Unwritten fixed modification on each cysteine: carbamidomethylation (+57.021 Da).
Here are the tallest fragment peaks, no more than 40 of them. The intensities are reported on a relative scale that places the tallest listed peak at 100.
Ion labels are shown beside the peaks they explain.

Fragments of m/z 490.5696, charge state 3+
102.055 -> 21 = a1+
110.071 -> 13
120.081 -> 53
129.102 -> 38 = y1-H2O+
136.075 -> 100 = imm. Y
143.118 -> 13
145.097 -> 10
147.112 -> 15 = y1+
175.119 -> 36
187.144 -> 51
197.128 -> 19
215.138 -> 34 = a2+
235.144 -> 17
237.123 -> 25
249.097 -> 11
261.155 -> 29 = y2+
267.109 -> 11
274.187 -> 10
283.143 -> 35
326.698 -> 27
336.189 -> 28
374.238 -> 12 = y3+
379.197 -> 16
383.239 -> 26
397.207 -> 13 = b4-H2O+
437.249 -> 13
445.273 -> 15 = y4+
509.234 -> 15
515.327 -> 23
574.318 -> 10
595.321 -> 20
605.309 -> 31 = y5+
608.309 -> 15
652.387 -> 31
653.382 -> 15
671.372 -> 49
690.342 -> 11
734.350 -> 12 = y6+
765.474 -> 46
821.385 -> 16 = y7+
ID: ELATYASECAINK - 99%
Chemical formula: C62H100N16O23S
Calculated mass: 1468.6868 Da
Mass error: +0.1 ppm
Intensity explained: 34%
Cleavages seen: 7 of 12
From protein: Acyl-CoA dehydrogenase (BATR1942_02810, A0ABM5LUK9)
Location: 342-354
Protein's organism: Bacillus atrophaeus
Measured neutral mass: 1468.687 Da
Order not fixed by the main ion series: E1-A6

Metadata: The sample under study is from Bacillus atrophaeus ATCC 9372. The sample: strain: ATCC 9372; material: spores; extract: SDS-PAGE single band, trypsin digest. For digestion, trypsin was used. The instrument in this experiment was Q Exactive HF.